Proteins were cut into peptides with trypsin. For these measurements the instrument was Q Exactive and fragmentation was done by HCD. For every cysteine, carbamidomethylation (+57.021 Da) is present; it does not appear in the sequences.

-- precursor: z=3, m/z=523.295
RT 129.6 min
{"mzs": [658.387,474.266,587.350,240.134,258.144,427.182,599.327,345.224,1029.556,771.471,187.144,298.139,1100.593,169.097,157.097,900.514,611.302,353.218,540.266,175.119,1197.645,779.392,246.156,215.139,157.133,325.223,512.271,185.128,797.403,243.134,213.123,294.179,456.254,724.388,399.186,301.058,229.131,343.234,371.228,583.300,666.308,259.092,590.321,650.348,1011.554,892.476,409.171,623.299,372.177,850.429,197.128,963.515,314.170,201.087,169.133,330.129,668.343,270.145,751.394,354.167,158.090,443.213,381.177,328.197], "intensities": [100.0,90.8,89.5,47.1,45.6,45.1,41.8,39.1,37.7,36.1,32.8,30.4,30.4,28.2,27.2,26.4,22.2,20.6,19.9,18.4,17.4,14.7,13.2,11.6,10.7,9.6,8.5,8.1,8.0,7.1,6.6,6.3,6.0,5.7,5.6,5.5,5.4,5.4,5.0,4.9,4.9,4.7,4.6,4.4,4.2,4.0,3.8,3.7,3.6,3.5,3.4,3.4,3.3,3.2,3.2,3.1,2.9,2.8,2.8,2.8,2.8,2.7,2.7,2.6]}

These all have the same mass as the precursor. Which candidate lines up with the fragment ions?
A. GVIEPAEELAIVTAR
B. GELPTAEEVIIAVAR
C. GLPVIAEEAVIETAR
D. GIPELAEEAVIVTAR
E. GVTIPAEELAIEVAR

Choice E, GVTIPAEELAIEVAR. Looking at matched b and y ions, we get 3 for A, 3 for B, 2 for C, 2 for D and 17 for E.

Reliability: confident, 99%
Labelled peaks:
157.10	b2
157.13	LA-CO internal
158.09	y1-NH3
169.10	PA internal
175.12	y1
185.13	LA internal
187.14	TI-CO internal
197.13	TI-H2O internal
201.09	AE internal
215.14	TI internal
229.13	y2-NH3
240.13	b3-H2O
243.13	EL internal
246.16	y2
258.14	b3
259.09	EE internal
294.18	y5^2+
298.14	PAE internal
314.17	ELA internal
328.20	y3-NH3
330.13	AEE internal
343.23	a4
345.22	y3
353.22	b4-H2O
354.17	EEL-H2O internal
371.23	b4
372.18	EEL internal
427.18	PAEE internal
443.21	AEEL internal
456.25	y4-H2O
474.27	y4
540.27	PAEEL internal
587.35	y5
590.32	y11-H2O^2+
599.33	y11^2+
611.30	PAEELA internal
650.35	b7-H2O
658.39	y6
771.47	y7
779.39	b8-H2O
797.40	b8
892.48	b9-H2O
900.51	y8
963.52	b10-H2O
1011.55	y9-H2O
1029.56	y9
1100.59	y10
1197.65	y11